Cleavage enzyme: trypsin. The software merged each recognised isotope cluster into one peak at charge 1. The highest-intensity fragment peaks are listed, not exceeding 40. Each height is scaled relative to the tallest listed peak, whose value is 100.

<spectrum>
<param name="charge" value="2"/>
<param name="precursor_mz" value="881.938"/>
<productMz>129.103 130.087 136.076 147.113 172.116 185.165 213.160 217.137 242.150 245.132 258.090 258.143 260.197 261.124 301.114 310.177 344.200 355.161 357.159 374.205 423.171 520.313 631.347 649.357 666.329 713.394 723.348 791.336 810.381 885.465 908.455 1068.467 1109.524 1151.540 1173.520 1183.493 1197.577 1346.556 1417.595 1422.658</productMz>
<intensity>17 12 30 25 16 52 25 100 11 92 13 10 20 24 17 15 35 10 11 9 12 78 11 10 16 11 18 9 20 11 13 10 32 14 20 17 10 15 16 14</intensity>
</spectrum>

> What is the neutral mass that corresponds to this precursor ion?
It is 1761.861 Da, since (m/z − 1.00728) × 2 gives that value.

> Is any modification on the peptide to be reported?
Yes, the peptide has carbamidomethylation on C9.

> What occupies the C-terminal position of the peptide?
K (lysine).

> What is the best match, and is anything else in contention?
1) VLQGDVNEC[Carbamidomethyl]VEPYIK (confidence 99%)

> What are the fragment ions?
129.103 → y1-H2O
130.087 → y1-NH3
136.076 → Imm-Y
147.113 → y1
185.165 → a2
213.160 → b2
260.197 → y2
301.114 → int. QGD
374.205 → int. PYI
520.313 → y4
631.347 → y5-H2O
649.357 → y5
908.455 → y7
1151.540 → y9
1422.658 → y12

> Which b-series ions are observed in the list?
b2.

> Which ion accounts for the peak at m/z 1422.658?
You are looking at y12 at m/z 1422.658, which corresponds to the last 12 residues (GDVNECVEPYIK), charge 1+.

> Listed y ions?
y1, y2, y4, y5, y7, y9 and y12.

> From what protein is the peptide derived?
Dedicator of cytokinesis protein 7 isoform X1 (LOC118273235, A0A9R0EWG3, Spodoptera frugiperda), residues 344 to 358 (not unique: other genes encoding it, 3).